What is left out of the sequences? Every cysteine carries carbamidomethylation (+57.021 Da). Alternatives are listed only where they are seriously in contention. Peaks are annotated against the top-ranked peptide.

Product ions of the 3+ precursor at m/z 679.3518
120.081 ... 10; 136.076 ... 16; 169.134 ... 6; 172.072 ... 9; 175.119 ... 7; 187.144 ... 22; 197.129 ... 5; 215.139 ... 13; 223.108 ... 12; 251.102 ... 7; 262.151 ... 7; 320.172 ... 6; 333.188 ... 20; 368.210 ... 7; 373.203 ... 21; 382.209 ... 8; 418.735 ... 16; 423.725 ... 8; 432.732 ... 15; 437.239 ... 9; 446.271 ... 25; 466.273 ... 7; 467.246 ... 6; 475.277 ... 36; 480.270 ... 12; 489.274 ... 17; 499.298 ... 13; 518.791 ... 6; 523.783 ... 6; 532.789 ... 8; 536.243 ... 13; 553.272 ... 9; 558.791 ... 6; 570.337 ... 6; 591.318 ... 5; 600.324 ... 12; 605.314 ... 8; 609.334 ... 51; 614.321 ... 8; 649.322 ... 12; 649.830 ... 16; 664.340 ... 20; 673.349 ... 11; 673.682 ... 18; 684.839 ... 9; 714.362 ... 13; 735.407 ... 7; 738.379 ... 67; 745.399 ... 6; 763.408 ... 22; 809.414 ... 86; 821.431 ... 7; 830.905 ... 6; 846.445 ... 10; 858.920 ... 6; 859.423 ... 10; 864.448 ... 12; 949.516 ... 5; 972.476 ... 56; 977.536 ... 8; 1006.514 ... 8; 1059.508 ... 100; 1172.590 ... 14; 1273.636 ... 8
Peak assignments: {"y1 +R": 175.119, "y2 +S": 262.151, "y3 +A": 333.188, "y4 +I": 446.271, "y5 +Y": 609.334, "y6 +E": 738.379, "y7 +A": 809.414, "y8 +Y": 972.476, "y9 +S": 1059.508, "y10 +I": 1172.590, "y11 +T": 1273.636, "b2 +YR": 320.172, "b4 +SE": 536.243, "b5 +K": 664.340, "b6 +V": 763.408, "b6(2+)": 382.209, "b7 +T": 864.448, "b7(2+)": 432.732, "b8 +I": 977.536, "b8(2+)": 489.274, "b9(2+) +S": 532.789, "b10(2+) +Y": 614.321, "b12(2+) +AE": 714.362, "y5-H2O": 591.318, "b6-H2O": 745.399, "b6-H2O(2+)": 373.203, "b7-H2O": 846.445, "b7-H2O(2+)": 423.725, "b8-H2O(2+)": 480.270, "b9-H2O(2+)": 523.783, "b10-H2O(2+)": 605.314, "parent-H2O(3+)": 673.349, "parent-NH3(3+)": 673.682, "int TI-CO": 187.144, "int TI-H2O": 197.129, "int TI": 215.139, "int SY-CO": 223.108, "int SY": 251.102, "imm(Y)": 136.076}
Peptide call: YRSEKVTISYAEYIASR
Assignment confidence: 0.99
PTMs: none; Molecular formula: C91H142N24O29; Theoretical neutral mass: 2035.0375 Da; Share of listed intensity explained: 76%; From protein: AMMECR1-like protein (AMMECR1L, Q6DCA0); Protein's organism: Homo sapiens; Precursor neutral mass: 2035.034 Da; Order not fixed by the main ion series: Y1-R2, S3-E4

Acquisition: Source species: Homo sapiens. Enzyme: trypsin. For these spectra the fragmentation method was HCD.